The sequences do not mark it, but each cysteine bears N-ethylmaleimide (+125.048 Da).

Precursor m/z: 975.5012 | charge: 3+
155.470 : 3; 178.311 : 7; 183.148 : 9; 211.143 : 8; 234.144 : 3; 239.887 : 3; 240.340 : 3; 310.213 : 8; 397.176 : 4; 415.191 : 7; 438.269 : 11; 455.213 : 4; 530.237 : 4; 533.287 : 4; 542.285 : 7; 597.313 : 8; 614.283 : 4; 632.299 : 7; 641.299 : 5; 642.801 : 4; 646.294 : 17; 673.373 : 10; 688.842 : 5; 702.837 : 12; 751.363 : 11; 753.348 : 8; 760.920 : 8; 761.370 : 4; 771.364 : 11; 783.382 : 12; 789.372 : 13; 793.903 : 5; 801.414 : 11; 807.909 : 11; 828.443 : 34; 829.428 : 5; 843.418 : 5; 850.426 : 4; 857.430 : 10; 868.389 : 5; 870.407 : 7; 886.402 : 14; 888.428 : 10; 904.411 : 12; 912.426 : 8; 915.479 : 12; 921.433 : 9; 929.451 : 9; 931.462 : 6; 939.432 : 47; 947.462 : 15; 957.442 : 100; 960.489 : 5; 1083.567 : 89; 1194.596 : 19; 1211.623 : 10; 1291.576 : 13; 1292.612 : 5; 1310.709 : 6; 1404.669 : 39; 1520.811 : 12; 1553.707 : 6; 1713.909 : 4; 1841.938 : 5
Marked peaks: y2 (234.144); y5 (533.287); y8 (828.443); y9 (915.479); y11 (1083.567); y11++ (542.285); y12 (1211.623); y13 (1310.709); y15 (1520.811); y15++ (760.920); y19++ (960.489); b7 (673.373); b14 (1291.576); b14++ (646.294); b15 (1404.669); b15++ (702.837); b16++ (751.363); b17++ (807.909); b18++ (857.430); b19 (1841.938); y12-NH3 (1194.596); y12-H2O++ (597.313); int. LP-CO (183.148); int. LP (211.143); int. PLV (310.213); int. PLVQ (438.269)
Rank 1: RAGGAFLGAGM[+15.9949]GNDLPLVQPASPPTGLESK - 90%
Mods: oxidation on M11
Precursor error: -1.5 ppm
Bond coverage: 12 of 29
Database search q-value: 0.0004
Observed mass: 2923.482 Da
Order not fixed by the main ion series: R1-L7, G8-M11, G12-D14, P20-A21, P23-T25, G26-E28, S29-K30

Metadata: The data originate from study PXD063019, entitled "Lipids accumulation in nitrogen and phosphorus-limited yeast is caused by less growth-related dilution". Species in the dataset: Yarrowia lipolytica and Rhodotorula toruloides. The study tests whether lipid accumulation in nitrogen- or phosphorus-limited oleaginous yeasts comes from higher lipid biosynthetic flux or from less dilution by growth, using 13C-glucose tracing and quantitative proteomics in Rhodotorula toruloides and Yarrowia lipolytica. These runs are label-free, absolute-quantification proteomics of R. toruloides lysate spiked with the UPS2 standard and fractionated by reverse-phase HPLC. Protease used: trypsin. The method of fragmentation was HCD.